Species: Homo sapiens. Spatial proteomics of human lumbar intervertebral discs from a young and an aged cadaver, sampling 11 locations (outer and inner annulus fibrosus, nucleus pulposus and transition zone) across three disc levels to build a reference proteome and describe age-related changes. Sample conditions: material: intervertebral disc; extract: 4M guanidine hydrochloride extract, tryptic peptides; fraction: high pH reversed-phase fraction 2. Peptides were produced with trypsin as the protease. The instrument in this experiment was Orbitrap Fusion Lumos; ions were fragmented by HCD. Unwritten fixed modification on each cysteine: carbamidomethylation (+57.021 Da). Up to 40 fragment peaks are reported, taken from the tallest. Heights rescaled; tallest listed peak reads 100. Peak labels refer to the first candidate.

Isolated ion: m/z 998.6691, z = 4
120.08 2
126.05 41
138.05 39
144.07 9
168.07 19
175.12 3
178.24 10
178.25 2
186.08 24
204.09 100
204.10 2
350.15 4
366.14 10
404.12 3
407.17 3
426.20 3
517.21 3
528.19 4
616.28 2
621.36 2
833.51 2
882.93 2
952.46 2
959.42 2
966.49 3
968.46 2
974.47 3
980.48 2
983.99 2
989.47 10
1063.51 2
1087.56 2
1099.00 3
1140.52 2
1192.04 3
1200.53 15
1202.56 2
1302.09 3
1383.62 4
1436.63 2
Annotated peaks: 974.47 -> y8; 404.12 -> b3 +DQC; 517.21 -> b4 +I; 616.28 -> b5 +V; 959.42 -> b8 +DDI; 1436.63 -> b12; 968.46 -> y16-H2O^2+; 138.05 -> HexNAc fragment oxonium; 144.07 -> HexNAc fragment oxonium; 168.07 -> HexNAc-2H2O oxonium; 186.08 -> HexNAc-H2O oxonium; 204.09 -> HexNAc oxonium; 366.14 -> HexHexNAc oxonium; 528.19 -> Hex2HexNAc oxonium; 1099.00 -> Y0^2+; 1200.53 -> Y1^2+; 1302.09 -> Y2^2+; 120.08 -> immonium F
Best candidate: DQCIVDDITYNVNDTFHK plus an N-glycan near 1794 Da; its composition is open, taking the precursor as the M+1 isotope peak
P(correct): 0.90
Neutral mass: 3990.647 Da